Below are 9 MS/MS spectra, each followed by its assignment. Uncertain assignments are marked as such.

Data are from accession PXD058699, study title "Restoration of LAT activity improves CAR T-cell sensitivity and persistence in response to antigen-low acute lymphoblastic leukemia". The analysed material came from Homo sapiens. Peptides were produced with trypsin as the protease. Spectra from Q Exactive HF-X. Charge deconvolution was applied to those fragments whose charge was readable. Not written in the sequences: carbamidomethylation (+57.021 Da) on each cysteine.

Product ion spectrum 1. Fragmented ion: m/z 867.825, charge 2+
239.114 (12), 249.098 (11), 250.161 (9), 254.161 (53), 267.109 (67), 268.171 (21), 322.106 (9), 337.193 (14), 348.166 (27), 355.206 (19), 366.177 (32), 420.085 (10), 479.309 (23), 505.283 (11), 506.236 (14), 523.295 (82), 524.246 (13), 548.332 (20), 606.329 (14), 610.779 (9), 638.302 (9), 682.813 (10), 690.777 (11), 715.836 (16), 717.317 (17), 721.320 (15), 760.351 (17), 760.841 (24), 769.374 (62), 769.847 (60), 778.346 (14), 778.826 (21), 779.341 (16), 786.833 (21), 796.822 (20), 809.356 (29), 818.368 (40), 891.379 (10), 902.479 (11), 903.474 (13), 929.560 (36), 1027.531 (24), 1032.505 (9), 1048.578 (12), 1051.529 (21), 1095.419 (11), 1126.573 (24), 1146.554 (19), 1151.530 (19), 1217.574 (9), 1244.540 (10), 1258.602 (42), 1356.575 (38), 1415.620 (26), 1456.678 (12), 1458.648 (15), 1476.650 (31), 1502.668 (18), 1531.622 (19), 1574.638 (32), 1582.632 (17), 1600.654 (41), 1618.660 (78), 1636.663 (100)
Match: RPPKS(+79.97)PEEEGQM(+15.99)S(+79.97)S
P(correct): 0.70
Close rivals: RPPKS(+79.97)PEEEGQM(+15.99)SS(+79.97) (0.15)
Same sequence; the site is what is uncertain.
Observed mass: 1733.635 Da
Peak assignments (top candidate): 254.161 -> b2; 479.309 -> b4; 548.332 -> b5-H3PO4; 1531.622 -> b13-H3PO4; 903.474 -> b8-H3PO4; 682.813 -> b12-H3PO4(2+); 420.085 -> y3; 322.106 -> y3-H3PO4; 1032.505 -> b9-H3PO4; 1217.574 -> b11-H3PO4

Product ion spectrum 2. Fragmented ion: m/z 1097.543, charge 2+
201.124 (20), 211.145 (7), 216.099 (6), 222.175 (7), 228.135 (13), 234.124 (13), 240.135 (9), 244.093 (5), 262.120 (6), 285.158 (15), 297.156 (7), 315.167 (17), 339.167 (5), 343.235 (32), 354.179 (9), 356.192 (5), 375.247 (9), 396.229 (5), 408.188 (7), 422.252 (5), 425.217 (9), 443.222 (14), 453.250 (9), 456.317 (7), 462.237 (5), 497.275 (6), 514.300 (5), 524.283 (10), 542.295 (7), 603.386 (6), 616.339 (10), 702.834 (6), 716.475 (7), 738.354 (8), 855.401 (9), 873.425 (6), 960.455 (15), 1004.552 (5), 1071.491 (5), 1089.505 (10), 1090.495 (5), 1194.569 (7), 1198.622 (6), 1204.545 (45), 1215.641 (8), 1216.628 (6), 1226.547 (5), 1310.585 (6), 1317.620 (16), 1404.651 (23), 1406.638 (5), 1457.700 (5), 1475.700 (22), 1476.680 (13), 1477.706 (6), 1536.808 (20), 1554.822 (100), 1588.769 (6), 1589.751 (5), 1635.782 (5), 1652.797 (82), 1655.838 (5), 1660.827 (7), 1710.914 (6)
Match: ASVQGVPLES(+79.97)SNNDIFLPVK
P(correct): 0.50
Close rivals: ASVQGVPLESS(+79.97)NNDIFLPVK (0.35)
Same sequence; the site is what is uncertain.
Observed mass: 2193.071 Da
Peak assignments (top candidate): 1554.822 -> y14-H3PO4; 1652.797 -> y14; 343.235 -> y3; 315.167 -> internal-SVQ; 960.455 -> y17-NH3(2+); 285.158 -> internal-VQG; 443.222 -> b5; 228.135 -> internal-VQ; 524.283 -> b6-H2O; 425.217 -> b5-H2O; 240.135 -> b3-H2O; 1215.641 -> y11-H3PO4; 456.317 -> y4; 542.295 -> b6; 297.156 -> internal-SVQ-H2O; 211.145 -> internal-PL; 716.475 -> y6; 603.386 -> y5; 1710.914 -> y16-H3PO4; 514.300 -> a6; 1635.782 -> y14-NH3

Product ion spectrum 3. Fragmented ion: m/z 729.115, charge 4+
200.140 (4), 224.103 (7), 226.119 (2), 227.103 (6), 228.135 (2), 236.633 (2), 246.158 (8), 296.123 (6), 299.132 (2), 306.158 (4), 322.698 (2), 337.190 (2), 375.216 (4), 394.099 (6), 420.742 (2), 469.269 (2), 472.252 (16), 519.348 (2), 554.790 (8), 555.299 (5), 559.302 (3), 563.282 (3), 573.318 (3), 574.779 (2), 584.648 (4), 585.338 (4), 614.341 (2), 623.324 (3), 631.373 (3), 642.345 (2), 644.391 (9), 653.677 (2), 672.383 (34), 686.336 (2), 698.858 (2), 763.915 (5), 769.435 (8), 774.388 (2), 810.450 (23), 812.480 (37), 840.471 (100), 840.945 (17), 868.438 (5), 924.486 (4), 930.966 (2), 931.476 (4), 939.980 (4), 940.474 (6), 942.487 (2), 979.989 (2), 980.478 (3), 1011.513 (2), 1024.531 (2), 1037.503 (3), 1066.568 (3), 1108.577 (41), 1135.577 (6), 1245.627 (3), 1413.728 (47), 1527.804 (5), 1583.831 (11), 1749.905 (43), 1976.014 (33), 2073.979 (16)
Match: no reliable match
Observed mass: 2912.431 Da

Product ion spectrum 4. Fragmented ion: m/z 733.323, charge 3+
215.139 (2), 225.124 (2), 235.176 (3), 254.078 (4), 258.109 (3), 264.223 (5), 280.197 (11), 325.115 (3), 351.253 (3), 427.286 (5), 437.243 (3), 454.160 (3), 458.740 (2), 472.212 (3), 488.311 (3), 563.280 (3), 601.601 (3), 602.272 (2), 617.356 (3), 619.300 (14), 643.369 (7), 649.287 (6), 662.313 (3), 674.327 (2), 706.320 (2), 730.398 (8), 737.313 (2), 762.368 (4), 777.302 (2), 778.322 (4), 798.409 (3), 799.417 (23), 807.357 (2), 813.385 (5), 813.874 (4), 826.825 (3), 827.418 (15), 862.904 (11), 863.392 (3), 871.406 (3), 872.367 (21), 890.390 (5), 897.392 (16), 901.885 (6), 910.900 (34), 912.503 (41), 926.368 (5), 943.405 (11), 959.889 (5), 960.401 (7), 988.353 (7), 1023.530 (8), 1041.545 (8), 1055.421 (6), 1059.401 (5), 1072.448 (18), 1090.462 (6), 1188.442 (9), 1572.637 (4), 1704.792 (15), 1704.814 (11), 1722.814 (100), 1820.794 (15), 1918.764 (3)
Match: unassigned
Observed mass: 2196.947 Da

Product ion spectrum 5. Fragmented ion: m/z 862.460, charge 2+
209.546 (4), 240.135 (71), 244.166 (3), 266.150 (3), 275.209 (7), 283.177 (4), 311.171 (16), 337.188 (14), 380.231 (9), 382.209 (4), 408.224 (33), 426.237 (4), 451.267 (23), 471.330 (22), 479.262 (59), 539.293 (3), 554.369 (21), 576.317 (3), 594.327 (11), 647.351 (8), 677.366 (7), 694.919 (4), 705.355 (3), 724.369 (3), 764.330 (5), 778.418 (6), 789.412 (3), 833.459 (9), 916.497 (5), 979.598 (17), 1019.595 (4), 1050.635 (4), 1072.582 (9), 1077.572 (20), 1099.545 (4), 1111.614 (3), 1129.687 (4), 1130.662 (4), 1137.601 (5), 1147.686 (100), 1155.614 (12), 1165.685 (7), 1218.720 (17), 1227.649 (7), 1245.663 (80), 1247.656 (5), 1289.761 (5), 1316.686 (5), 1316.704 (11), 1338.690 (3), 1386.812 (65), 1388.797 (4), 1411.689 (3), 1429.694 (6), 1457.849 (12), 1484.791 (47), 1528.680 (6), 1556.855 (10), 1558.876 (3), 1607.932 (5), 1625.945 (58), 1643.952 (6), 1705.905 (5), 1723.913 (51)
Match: none found
Observed mass: 1722.905 Da

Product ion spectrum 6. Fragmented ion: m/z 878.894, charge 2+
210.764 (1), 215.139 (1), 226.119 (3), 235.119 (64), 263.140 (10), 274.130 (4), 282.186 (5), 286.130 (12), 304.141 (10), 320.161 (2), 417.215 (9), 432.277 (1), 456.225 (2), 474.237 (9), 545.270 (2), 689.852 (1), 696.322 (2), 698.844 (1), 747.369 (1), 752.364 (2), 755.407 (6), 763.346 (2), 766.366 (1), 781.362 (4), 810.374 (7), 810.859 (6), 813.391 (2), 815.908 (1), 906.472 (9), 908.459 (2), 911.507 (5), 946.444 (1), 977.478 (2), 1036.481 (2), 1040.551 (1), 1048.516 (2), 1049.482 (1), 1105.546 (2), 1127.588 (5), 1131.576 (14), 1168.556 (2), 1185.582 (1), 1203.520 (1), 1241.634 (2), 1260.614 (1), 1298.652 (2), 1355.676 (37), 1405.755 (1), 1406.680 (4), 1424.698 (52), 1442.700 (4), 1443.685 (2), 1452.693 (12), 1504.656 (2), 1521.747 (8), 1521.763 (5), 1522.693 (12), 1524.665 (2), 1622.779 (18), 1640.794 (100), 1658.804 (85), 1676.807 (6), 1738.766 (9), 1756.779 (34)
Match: not identified
Observed mass: 1755.773 Da

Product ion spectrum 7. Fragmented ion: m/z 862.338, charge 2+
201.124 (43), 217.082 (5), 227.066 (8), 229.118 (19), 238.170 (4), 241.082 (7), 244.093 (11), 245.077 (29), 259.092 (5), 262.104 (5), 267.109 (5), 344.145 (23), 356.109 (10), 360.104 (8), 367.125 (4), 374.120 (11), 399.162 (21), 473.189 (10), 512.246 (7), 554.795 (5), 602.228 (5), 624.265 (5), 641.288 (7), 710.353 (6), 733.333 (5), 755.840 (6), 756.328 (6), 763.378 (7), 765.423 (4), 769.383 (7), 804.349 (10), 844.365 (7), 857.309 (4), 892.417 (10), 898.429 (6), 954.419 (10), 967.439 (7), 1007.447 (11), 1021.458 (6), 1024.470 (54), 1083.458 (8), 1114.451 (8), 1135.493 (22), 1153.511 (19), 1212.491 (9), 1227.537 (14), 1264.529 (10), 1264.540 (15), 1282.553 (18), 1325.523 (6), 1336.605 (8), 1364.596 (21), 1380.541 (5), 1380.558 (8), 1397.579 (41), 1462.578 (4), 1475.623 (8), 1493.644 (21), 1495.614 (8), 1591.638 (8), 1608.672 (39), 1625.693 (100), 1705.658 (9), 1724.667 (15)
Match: no peptide assigned
Observed mass: 1722.661 Da

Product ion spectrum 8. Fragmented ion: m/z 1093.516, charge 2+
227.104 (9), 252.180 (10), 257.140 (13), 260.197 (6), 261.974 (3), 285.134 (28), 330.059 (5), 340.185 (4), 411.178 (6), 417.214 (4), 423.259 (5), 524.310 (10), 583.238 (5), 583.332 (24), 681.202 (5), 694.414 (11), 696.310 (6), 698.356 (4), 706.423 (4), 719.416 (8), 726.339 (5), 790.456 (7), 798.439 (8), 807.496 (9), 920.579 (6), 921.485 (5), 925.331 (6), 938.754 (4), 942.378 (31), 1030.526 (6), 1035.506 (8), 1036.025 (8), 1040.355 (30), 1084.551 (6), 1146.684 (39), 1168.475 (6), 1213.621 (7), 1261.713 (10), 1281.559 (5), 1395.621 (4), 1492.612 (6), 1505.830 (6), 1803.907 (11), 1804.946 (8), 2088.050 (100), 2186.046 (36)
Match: HFGS(+79.97)GDLMDPELLGLTYIK
P(correct): 0.99
Close rivals: -
Share of listed intensity explained: 50%; Cleavages seen: 10 of 18; Observed mass: 2185.017 Da
Peak assignments: 1146.684 -> y10; 942.378 -> b9-H3PO4; 1040.355 -> b9; 285.134 -> b2; 257.140 -> a2; 694.414 -> y6; 1803.907 -> y17-H3PO4; 1261.713 -> y11; 524.310 -> y4; 227.104 -> internal-PE; 807.496 -> y7; 1505.830 -> y13; 1492.612 -> b13; 925.331 -> b8; 920.579 -> y8; 260.197 -> y2; 411.178 -> b4-H3PO4; 1168.475 -> b11-H3PO4; 696.310 -> b7-H3PO4; 1281.559 -> b12-H3PO4; 681.202 -> b6; 423.259 -> y3; 726.339 -> b14-H3PO4(2+); 340.185 -> internal-PEL

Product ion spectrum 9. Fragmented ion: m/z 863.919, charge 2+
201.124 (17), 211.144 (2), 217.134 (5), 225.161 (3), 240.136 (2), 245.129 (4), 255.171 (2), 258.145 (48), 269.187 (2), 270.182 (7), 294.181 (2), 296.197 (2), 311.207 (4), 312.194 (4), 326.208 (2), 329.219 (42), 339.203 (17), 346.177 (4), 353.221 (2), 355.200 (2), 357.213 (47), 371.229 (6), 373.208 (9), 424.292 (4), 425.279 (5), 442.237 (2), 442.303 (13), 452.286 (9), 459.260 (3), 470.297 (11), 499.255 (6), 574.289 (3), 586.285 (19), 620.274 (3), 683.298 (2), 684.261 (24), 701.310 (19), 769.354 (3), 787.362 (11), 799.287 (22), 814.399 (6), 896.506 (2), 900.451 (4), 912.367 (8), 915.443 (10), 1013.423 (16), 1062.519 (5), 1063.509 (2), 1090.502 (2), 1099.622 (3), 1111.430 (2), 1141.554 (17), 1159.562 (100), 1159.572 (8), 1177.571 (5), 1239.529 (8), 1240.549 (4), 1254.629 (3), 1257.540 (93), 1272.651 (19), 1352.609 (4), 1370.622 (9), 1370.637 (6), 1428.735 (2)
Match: no confident match
Observed mass: 1725.823 Da